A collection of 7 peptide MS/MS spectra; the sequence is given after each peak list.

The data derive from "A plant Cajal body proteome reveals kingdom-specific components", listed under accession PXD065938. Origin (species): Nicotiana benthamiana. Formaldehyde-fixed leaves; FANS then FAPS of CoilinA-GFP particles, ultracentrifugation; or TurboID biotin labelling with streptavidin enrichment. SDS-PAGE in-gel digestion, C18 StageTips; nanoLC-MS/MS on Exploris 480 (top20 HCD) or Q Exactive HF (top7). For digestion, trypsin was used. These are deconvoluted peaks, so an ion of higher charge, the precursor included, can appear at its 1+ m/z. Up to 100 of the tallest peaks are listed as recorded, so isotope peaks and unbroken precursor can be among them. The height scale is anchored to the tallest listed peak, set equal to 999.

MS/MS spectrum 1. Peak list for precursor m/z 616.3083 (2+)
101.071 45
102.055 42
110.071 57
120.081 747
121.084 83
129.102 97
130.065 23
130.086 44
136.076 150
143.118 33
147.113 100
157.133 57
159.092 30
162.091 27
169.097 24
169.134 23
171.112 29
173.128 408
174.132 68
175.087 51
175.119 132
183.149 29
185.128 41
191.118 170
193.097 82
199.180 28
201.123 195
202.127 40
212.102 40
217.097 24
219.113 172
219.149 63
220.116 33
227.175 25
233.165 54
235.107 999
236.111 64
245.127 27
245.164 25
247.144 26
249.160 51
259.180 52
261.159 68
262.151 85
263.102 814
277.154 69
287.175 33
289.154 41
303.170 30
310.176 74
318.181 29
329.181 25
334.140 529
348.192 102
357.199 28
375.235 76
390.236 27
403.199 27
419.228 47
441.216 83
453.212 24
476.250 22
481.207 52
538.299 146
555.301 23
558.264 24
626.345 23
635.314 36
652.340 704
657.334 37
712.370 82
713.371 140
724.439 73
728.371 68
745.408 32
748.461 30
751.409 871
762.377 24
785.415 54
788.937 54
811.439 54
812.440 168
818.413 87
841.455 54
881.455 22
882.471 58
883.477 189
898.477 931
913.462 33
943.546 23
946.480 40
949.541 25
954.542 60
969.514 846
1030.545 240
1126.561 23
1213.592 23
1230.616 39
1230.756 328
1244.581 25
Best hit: DFAFVNYISR - 99%
Backbone bonds with an ion: 8 of 9; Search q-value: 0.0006
Fragment ions: immonium F 120.081, immonium F isotope 121.084, immonium Y 136.076, int. IS-CO 173.128, int. IS-CO isotope 174.132, y1 175.119, int. FA-CO 191.118, int. IS 201.123, int. IS isotope 202.127, int. FA 219.113, int. FV-CO 219.149, int. FA isotope 220.116, a2 235.107, a2 isotope 236.111, y2-NH3 245.127, int. FV 247.144, int. YI-CO 249.160, y2 262.151, b2 263.102, int. YI 277.154, int. AFV 318.181, b3 334.140, y3 375.235, a4 453.212, y8-H2O 2+ 476.250, b4 481.207, y4 538.299, y5-NH3 635.314, y5 652.340, y6 751.409, y7-NH3 881.455, y7 898.477, y8 969.514

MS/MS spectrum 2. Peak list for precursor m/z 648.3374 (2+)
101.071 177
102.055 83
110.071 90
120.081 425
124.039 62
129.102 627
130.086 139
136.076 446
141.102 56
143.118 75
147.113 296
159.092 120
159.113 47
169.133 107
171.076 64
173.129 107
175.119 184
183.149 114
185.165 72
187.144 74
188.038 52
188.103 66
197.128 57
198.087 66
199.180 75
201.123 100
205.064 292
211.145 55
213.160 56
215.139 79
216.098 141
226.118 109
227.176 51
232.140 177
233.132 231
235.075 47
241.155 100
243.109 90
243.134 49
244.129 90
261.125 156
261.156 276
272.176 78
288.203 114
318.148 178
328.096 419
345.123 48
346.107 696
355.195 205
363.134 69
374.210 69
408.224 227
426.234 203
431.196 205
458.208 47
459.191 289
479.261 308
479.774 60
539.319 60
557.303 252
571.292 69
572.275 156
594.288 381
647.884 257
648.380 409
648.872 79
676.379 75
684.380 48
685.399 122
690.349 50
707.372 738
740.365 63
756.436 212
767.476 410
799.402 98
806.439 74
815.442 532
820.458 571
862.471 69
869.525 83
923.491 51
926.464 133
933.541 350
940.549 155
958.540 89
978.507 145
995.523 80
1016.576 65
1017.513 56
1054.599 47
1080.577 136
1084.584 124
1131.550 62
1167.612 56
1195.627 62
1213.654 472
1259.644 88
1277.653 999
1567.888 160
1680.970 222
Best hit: QSM(ox)LLLDAFNK - 99%
Backbone bonds with an ion: 10 of 10; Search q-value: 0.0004
Fragment ions: a1 101.071, immonium F 120.081, y1-H2O 129.102, y1-NH3 130.086, y1 147.113, a2 188.103, b2-H2O 198.087, b2 216.098, y2-NH3 244.129, y2 261.156, b3-H2O 345.123, b3-NH3 346.107, b3 363.134, int. M(ox)LL 374.210, y3 408.224, b4-H2O 458.208, b4-NH3 459.191, y4 479.261, b5-H2O 571.292, b5-NH3 572.275, y5 594.288, b6-H2O 684.380, y6-NH3 690.349, y6 707.372, b7-H2O 799.402, y7 820.458, y8 933.541, y9-CH4SO 1016.576, b9-H2O 1017.513, y9 1080.577, b10-H2O 1131.550, y10 1167.612

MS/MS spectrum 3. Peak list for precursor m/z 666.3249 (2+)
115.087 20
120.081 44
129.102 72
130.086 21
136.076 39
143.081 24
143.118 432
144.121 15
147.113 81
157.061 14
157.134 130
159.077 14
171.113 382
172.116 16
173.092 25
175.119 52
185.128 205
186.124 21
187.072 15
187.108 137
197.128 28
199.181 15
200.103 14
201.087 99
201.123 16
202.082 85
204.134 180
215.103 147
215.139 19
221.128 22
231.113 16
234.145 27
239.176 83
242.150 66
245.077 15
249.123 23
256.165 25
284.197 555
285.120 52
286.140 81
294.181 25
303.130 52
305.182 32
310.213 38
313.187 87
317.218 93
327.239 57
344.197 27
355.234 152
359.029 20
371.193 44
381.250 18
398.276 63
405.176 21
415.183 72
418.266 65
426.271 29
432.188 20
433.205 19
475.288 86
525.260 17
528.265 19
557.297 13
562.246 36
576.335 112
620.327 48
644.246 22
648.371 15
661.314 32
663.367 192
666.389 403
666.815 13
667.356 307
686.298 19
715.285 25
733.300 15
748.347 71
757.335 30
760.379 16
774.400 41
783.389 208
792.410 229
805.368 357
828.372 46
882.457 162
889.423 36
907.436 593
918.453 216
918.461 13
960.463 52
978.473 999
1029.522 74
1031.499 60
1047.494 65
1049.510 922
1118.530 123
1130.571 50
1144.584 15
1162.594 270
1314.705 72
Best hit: SNTFVYSADTVK - 90%
Backbone bonds with an ion: 6 of 11; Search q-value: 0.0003
Fragment ions: immonium F 120.081, y1-H2O 129.102, y1-NH3 130.086, immonium Y 136.076, y1 147.113, b2 202.082, b3-H2O 285.120, b3 303.130, b4-H2O 432.188, y6 620.327, y7 783.389, y8 882.457, y9 1029.522, y10 1130.571

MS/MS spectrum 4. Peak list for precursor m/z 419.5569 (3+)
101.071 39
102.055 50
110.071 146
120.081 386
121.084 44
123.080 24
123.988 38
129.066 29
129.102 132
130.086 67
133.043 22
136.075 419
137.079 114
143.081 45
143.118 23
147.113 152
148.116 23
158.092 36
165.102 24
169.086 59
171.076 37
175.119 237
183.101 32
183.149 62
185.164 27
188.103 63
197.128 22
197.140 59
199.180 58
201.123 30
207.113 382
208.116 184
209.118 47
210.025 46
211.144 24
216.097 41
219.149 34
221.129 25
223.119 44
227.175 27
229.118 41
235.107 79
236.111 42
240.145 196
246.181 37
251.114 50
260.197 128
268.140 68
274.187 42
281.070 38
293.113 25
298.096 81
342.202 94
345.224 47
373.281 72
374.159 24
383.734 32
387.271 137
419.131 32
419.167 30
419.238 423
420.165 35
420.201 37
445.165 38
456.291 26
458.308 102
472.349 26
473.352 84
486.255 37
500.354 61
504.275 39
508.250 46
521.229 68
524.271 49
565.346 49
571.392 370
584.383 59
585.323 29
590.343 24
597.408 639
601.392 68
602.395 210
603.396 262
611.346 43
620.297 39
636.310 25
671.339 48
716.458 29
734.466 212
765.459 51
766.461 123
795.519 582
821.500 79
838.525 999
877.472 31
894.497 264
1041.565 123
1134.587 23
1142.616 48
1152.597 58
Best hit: NTFC(cam)HPILVR - 99%
Backbone bonds with an ion: 9 of 9; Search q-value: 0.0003
Fragment ions: immonium H 110.071, immonium F 120.081, immonium F isotope 121.084, immonium C(cam) 133.043, y1-NH3 158.092, y1 175.119, a2 188.103, b2 216.097, y2 274.187, y3 387.271, int. FC(cam)H 445.165, y4 500.354, y5 597.408, y6 734.466, y7-NH3 877.472, y7 894.497, y8 1041.565, y9 1142.616

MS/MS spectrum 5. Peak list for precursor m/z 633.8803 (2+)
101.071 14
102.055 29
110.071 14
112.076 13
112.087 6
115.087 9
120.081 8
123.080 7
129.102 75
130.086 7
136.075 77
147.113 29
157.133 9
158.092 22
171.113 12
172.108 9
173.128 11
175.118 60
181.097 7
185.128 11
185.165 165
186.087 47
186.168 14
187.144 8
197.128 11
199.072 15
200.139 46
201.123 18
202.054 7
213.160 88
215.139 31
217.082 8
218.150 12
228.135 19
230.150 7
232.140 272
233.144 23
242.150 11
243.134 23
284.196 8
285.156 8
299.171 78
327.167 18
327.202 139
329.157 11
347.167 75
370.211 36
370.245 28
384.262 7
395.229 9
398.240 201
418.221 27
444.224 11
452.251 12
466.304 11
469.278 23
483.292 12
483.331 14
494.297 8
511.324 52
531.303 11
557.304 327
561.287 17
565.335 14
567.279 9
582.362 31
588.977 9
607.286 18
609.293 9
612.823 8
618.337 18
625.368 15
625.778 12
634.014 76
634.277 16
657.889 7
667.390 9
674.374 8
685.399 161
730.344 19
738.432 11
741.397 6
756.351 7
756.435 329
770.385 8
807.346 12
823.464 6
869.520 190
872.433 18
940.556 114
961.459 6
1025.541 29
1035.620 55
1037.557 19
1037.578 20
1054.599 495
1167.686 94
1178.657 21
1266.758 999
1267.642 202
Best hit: VINALAKPIDGR - 99%
Backbone bonds with an ion: 10 of 11; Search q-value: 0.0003
Fragment ions: immonium R-NH3 112.087, int. AL-CO 157.133, y1-NH3 158.092, y1 175.118, int. AL 185.128, a2 185.165, int. NA 186.087, a2 isotope 186.168, int. AK 200.139, b2 213.160, int. IN 228.135, y2 232.140, y2 isotope 233.144, int. INA 299.171, b3 327.202, y3-H2O 329.157, y3 347.167, y7-NH3 2+ 370.211, a4 370.245, int. ALAK 384.262, b4 398.240, a5 483.331, b5-NH3 494.297, b5 511.324, y5 557.304, b6-NH3 565.335, b6 582.362, prec-NH3 2+ 625.368, y6-H2O 667.390, y6 685.399, y7-H2O 738.432, y7 756.435, y8 869.520, y9 940.556, b10 1035.620, y10-NH3 1037.578, y10 1054.599, y11 1167.686, prec 1266.758

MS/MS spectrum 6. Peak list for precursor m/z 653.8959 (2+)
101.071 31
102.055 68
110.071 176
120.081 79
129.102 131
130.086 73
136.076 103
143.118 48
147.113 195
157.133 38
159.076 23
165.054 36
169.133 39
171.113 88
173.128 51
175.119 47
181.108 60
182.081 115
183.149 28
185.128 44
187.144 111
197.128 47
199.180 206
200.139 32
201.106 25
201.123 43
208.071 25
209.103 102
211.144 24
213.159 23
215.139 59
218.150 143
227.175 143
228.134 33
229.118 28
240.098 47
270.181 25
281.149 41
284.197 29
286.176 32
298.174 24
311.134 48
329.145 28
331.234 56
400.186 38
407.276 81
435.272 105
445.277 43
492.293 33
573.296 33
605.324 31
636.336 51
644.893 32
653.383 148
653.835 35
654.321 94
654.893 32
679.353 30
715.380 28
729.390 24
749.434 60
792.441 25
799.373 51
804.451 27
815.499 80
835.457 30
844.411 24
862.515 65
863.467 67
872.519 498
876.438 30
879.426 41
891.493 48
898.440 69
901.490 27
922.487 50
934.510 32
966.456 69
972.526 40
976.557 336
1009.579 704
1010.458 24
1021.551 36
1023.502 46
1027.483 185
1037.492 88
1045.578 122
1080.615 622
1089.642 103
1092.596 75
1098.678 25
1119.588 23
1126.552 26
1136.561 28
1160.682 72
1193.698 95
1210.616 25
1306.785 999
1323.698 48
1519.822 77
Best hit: LIAHGGSLLNLAK - 99%
Backbone bonds with an ion: 10 of 12; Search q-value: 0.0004
Fragment ions: immonium H 110.071, y1-H2O 129.102, y1-NH3 130.086, y1 147.113, int. IA-CO 157.133, int. AH-CO 181.108, int. IA 185.128, a2 199.180, y2-H2O 200.139, y2-NH3 201.123, int. AH 209.103, y2 218.150, b2 227.175, int. LN 228.134, y3 331.234, a4 407.276, b4 435.272, y4 445.277, b5 492.293, prec-H2O 2+ 644.893, b8 749.434, y8 815.499, b9 862.515, y9 872.519, b10 976.557, y10 1009.579, y11 1080.615, b11 1089.642, b12 1160.682, y12 1193.698, prec 1306.785

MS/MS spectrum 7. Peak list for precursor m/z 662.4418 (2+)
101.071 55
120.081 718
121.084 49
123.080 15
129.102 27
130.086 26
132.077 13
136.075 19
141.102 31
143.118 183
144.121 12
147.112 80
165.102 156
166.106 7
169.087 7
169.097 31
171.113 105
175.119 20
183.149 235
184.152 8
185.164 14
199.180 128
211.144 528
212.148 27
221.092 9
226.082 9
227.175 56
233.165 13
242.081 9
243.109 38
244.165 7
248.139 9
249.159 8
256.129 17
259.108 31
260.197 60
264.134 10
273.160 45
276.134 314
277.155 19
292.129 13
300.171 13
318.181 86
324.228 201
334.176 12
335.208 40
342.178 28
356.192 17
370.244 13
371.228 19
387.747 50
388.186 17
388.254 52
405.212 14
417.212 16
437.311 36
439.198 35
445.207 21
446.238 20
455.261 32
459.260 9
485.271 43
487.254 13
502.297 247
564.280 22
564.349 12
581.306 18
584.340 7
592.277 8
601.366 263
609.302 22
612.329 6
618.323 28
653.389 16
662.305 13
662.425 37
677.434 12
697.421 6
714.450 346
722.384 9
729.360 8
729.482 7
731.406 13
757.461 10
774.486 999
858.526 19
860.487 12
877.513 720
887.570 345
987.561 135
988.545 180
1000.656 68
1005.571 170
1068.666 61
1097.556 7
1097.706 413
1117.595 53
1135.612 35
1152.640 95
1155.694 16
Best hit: LLPIIPLIIYR - 99%
Backbone bonds with an ion: 7 of 10; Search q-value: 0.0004
Fragment ions: immonium Y 136.075, y1 175.119, a2 199.180, b2 227.175, b3 324.228, y6 2+ 387.747, b4 437.311, y4 564.349, y5 677.434, y6-NH3 757.461, y6 774.486, y7 887.570, y8 1000.656, y9 1097.706